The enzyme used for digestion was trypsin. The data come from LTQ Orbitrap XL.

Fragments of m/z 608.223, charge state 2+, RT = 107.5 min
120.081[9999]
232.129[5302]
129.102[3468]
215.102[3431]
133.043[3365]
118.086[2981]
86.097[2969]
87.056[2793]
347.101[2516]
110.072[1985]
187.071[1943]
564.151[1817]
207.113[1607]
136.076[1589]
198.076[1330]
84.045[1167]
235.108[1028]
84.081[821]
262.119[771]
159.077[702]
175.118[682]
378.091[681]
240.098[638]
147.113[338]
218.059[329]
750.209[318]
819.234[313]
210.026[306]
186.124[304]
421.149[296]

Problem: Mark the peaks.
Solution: y1 +V (118.09), y2 +N (232.13), b2 +GE (187.07), b3 +C[+57.0215] (347.10), b5 +GC[+57.0215] (564.15), b7 +GE (750.21), y2-NH3 (215.10), b8-H2O (819.23), a2 (159.08), internal SF-CO (207.11), internal C[+57.0215]G (218.06), internal SF (235.11), internal FN (262.12), internal C[+57.0215]GC[+57.0215] (378.09), imm E-H2O (84.05), imm N (87.06), imm F (120.08), imm C(cam) (133.04)

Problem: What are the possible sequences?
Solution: GEC[+57.0215]GC[+57.0215]GESFNV (99%)